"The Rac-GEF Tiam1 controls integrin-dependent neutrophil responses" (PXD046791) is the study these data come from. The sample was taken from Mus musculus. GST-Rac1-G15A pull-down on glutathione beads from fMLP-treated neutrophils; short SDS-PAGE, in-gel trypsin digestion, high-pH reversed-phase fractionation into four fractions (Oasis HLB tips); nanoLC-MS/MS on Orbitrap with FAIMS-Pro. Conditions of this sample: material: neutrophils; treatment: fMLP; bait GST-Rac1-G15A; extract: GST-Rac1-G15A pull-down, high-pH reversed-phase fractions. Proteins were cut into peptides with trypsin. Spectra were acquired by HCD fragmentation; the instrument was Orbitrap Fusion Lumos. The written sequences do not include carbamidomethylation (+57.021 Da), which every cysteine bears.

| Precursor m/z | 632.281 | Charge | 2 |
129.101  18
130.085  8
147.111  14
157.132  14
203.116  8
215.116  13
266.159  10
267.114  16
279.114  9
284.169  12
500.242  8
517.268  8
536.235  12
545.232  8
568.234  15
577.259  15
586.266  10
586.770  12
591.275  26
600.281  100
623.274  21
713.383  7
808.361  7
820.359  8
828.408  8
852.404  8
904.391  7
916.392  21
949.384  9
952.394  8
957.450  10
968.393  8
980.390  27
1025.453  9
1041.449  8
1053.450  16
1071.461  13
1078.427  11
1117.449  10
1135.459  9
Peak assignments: 147.111 = y1, 284.169 = y2, 713.383 = y5, 828.408 = y6, 957.450 = y7, 820.359 = b6, 980.390 = b7, 1117.449 = b8, 129.101 = y1-H2O, 130.085 = y1-NH3, 266.159 = y2-H2O, 279.114 = a2, 952.394 = a7, 623.274 = precursor-H2O²⁺
Candidates:
1. (fo)-MFEDRLCHK | 0.85
Formula: C53H82N16O16S2 | Theoretical neutral mass: 1262.5536 Da | Bonds covered: 6 of 8 | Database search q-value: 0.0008